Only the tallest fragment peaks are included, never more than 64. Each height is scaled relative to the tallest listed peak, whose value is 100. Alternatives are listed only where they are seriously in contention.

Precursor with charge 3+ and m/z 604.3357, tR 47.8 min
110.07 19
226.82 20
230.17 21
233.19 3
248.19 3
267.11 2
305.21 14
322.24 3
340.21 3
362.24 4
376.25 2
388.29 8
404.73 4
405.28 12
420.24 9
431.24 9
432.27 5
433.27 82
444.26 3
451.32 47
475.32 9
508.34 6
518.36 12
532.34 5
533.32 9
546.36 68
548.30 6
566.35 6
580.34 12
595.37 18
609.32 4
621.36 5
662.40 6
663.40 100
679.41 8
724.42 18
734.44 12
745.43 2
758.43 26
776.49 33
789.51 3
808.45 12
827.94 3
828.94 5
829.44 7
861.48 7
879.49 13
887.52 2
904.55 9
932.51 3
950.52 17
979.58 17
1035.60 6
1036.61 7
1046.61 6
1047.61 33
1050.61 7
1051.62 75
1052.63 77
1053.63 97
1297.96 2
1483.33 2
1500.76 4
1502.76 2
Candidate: [TMTpro]-QFVEAAHESGK[TMTpro] - very strong
Formula: C68[13C]14H129N17[15N]4O24
Precursor mass error: -1.0 ppm
Matched intensity: 28%
Bonds covered: 10 of 10
Order not fixed by the main ion series: none
Ion assignments: {"imm H": 110.07, "intact tag": 305.21, "a1": 405.28, "y5^2": 431.24, "b1": 433.27, "y1": 451.32, "y2": 508.34, "b2": 580.34, "y3": 595.37, "b3": 679.41, "y4": 724.42, "b4": 808.45, "y5": 861.48, "b5": 879.49, "y6": 932.51, "b6": 950.52}

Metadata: Proteins were subjected to digestion with trypsin. Spectra from Orbitrap Fusion Lumos.